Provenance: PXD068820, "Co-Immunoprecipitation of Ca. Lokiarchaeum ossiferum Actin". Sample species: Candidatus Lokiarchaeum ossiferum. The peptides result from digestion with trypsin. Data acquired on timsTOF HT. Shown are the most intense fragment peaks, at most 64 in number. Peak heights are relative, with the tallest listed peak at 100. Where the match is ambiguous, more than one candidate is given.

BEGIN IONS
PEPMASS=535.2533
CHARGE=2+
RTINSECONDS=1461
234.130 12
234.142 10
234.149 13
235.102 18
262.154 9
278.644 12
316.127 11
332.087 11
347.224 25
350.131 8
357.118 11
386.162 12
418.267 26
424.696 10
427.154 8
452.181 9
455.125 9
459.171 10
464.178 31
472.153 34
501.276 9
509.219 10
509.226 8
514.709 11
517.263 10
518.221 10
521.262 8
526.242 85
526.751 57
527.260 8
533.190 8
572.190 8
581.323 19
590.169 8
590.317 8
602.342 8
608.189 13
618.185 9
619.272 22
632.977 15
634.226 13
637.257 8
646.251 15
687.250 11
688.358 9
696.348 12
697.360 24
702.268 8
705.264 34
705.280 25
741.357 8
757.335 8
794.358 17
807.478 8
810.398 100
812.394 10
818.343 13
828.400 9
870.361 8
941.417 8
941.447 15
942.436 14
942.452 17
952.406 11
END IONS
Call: QMNDYAISK (99%)
PTMs: none | Elemental formula: C45H72N12O16S | Error: +1.0 ppm | Share of listed intensity explained: 41% | Bonds covered: 7 of 8 | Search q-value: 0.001 | Taxon: Candidatus Lokiarchaeum | Order not shown by the fragments: S8-K9
Fragment ions: y2 234.142; y3 347.224; y4 418.267; y5 581.323; y6 696.348; y7 810.398; y8 941.447; b3-NH3 357.118; b4-NH3 472.153; b5-H2O 634.226; b6-H2O 705.264; b7-H2O 818.343; precursor-H2O++ 526.242; internal DYA 350.131; y8 M+1 942.452